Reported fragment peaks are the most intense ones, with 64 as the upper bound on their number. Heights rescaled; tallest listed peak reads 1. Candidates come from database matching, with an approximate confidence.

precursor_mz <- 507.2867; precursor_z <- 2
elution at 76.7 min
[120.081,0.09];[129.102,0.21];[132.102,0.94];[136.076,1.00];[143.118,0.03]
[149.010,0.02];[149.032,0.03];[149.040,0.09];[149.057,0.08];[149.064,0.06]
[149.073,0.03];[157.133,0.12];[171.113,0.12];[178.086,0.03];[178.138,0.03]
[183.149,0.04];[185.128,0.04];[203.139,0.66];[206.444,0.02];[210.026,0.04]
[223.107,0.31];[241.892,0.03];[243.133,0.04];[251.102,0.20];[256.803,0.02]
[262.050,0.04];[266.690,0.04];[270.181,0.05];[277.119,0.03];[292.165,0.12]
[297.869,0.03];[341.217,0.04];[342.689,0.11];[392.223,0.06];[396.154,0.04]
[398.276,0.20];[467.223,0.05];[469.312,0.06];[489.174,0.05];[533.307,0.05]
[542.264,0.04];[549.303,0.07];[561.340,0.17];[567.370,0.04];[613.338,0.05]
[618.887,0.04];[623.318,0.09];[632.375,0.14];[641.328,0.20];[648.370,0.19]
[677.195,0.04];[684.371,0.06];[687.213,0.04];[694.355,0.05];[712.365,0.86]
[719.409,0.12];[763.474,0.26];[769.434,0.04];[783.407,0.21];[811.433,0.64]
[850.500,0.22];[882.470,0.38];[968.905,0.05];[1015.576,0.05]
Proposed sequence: YSYKVAVAL (99%)
PTMs: none | Calculated mass: 1012.5593 Da | Intensity explained: 71% | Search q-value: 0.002 | Organism: Homo sapiens
Labelled peaks:
132.102  y1
136.076  Y immonium
143.118  internal-VA-CO
171.113  internal-VA
185.128  y2-H2O
203.139  y2
223.107  a2
251.102  b2
270.181  internal-VAV
292.165  internal-YK
341.217  internal-VAVA
396.154  b3-H2O
398.276  internal-KVAV
542.264  b4
613.338  a5
623.318  b5-H2O
641.328  b5
684.371  a6
694.355  b6-H2O
712.365  b6
763.474  y7
811.433  b7
850.500  y8
882.470  b8

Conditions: Biological source: Homo sapiens. Sample details: strain: CD4.221 HLA-C*03:03 transfectant; material: B cell line cells; treatment: HIV-1 NL4-3 infection; extract: HLA class I-bound peptides (W6/32 immunoprecipitation). Take into account that no protease digestion was applied to these peptides. Recorded on Orbitrap Fusion Lumos.